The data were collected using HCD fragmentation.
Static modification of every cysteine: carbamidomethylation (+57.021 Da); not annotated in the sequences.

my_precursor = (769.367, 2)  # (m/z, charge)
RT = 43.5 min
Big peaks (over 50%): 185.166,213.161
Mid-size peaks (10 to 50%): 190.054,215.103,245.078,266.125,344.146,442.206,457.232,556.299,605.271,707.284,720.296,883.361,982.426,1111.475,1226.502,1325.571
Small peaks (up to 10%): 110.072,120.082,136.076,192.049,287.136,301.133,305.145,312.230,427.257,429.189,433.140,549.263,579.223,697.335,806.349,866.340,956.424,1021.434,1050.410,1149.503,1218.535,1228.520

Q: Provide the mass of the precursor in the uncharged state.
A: In daltons, 1536.719, from (m/z − 1.00728) × 2.

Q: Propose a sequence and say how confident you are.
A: {"IVVDEVYDYHQGT": "99%"}

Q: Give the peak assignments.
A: 110.072 H immonium, 136.076 Y immonium, 185.166 a2+, 213.161 b2+, 215.103 int VD, 245.078 int DE, 266.125 int HQ, 287.136 y3-H2O+, 301.133 int YH, 305.145 y3+, 312.230 b3+, 344.146 int VDE, 427.257 b4+, 429.189 int YHQ, 442.206 y4+, 556.299 b5+, 579.223 int YDYH, 605.271 y5+, 720.296 y6+, 866.340 y7-NH3+, 883.361 y7+, 982.426 y8+, 1111.475 y9+, 1226.502 y10+, 1325.571 y11+

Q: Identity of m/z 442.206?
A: The annotation at m/z 442.206 is y4+, which stands for the last 4 residues (HQGT), charge 1+.

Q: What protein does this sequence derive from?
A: Interleukin-18 receptor accessory protein (IL18RAP, O95256), residues 206 to 218.